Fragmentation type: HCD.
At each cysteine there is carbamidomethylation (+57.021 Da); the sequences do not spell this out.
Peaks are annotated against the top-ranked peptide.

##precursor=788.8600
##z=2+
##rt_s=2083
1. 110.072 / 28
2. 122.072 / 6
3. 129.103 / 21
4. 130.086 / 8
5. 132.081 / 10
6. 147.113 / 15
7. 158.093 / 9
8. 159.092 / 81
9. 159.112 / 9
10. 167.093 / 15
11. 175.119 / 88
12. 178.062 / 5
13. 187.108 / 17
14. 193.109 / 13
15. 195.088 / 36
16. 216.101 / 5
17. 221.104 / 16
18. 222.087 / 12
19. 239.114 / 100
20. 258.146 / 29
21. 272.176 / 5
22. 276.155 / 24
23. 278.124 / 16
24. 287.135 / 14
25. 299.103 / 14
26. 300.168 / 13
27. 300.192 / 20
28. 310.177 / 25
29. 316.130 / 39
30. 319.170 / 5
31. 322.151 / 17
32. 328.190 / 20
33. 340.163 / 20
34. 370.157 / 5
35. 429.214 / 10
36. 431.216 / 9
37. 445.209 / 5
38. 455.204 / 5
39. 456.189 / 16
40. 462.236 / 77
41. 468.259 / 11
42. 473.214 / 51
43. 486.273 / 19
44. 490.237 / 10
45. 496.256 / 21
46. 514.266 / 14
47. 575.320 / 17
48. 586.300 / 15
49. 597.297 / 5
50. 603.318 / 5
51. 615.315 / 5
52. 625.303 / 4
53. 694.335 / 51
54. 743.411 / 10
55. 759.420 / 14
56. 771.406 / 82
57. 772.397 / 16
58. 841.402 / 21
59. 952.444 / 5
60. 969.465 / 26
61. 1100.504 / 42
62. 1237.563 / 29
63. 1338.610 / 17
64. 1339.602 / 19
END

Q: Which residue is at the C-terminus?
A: R, arginine.

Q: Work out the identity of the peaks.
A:
- y1, 175.12
- y3, 319.17
- y6, 694.34
- y7, 841.40
- y8, 969.47
- y9, 1100.50
- y10, 1237.56
- y11, 1338.61
- b2, 239.11
- b3, 340.16
- y1-NH3, 158.09
- y8-NH3, 952.44
- b2-H2O, 221.10
- b3-H2O, 322.15
- THM internal, 370.16
- H immonium, 110.07
- y11 M+1, 1339.60

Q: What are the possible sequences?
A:
1. THTHMQFPFMGSR: 99%

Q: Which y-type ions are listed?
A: y1, y3, y6, y7, y8, y9, y10 and y11.

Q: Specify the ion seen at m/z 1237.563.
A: The peak at m/z 1237.563 comes from y10, that is, the last 10 residues (HMQFPFMGSR), charge 1+.

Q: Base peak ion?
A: That's b2 at m/z 239.114, in other words the first 2 residues (TH), charge 1+.